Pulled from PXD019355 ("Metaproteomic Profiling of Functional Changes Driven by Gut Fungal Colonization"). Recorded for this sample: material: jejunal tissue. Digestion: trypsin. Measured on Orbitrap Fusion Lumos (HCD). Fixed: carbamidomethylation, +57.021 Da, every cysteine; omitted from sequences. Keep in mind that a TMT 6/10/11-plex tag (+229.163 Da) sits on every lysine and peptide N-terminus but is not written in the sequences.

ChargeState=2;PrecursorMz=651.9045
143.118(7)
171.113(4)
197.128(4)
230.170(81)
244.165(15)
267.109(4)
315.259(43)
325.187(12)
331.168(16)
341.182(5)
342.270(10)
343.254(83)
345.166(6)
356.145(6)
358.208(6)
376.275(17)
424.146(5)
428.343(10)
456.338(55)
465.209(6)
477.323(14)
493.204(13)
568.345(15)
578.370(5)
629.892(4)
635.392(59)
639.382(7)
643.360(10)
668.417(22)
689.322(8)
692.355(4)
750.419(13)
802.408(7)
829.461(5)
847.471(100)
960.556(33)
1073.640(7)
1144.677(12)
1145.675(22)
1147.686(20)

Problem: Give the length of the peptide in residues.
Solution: 8 residues.

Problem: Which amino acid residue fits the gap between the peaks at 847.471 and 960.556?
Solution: Delta = 113.085; match: leucine or isoleucine (L/I) (residue mass 113.084).

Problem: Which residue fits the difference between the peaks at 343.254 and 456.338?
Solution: The peaks are 113.084 apart, matching leucine or isoleucine (L/I) with residue mass 113.084.

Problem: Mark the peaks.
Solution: y_1 +K 376.275, y_2 +T 477.323, y_3 +T 578.370, y_4 +G 635.392, y_5 +D 750.419, y_6 +P 847.471, y_7 +L 960.556, b_1 +I 343.254, b_2 +L 456.338, b_4 +PD 668.417, y_6-H2O 829.461, a_1 315.259, a_2 428.343, cleaved tag 230.170

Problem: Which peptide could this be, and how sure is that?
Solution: ILPDGTTK (confidence 99%)

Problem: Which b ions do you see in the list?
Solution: b1, b2 and b4.